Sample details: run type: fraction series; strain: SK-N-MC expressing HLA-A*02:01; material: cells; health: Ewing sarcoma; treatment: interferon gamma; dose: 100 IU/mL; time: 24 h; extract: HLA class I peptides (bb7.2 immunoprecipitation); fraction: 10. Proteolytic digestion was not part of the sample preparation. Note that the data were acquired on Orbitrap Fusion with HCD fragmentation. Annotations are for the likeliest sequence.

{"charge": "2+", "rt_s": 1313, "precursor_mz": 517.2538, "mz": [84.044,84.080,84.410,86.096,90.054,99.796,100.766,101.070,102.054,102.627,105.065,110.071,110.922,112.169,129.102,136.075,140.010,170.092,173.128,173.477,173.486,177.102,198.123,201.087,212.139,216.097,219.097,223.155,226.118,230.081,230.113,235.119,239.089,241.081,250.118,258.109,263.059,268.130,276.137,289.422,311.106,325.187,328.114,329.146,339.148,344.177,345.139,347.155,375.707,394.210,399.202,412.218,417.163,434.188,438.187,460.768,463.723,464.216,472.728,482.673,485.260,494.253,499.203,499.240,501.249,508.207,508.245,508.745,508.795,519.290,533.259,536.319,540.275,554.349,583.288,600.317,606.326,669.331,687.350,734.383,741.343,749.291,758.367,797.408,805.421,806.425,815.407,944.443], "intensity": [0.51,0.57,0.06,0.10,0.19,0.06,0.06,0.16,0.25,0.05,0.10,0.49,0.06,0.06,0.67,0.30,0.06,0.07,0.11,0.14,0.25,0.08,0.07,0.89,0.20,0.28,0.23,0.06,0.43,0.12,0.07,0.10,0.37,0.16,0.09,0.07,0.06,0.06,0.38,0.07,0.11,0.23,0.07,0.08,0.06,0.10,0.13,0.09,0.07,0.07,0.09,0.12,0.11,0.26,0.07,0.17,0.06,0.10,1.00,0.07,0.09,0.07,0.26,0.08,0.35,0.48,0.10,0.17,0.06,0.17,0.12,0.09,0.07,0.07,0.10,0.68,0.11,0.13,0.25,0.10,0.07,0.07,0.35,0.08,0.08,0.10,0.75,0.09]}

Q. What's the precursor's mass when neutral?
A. Multiplying (m/z − 1.00728) by 2 gives a neutral mass of 1032.493 Da.

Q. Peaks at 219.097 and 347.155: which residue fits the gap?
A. The interval measures 128.058 and matches glutamine (Q), residue mass 128.059.

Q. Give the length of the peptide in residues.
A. It contains 9 residues.

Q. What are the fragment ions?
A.
84.044 imm. E-H2O
84.080 imm. K-NH3
90.054 y1
101.070 imm. Q
102.054 imm. E
198.123 int(PQ-CO)
201.087 y2-H2O
212.139 b2-CH4SO
216.097 int(SQ)
219.097 y2
226.118 int(PQ)
230.113 int(QE-CO)
258.109 int(QE)
276.137 b2
325.187 int(PQV)
329.146 y3-H2O
344.177 b6^2
345.139 int(SQE)
347.155 y3
399.202 b7-H2O^2
412.218 int(PQVS)
417.163 y4-NH3
434.188 y4
463.723 b8-H2O^2
464.216 b8-NH3^2
472.728 b8^2
501.249 b4
508.245 prec-H2O^2
508.745 prec-NH3^2
533.259 y5
536.319 b5-CH4SO
540.275 int(PQVSQ)
583.288 b5-NH3
600.317 b5
669.331 b6-H2O
687.350 b6
741.343 y7-NH3
758.367 y7
815.407 b7
944.443 b8

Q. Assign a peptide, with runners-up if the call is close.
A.
* KM[Oxidation]PQVSQEA | almost certain, 99%

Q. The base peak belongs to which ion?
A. Ion b8^2 is the peak at m/z 472.728: the first 8 residues (KMPQVSQE), charge 2+.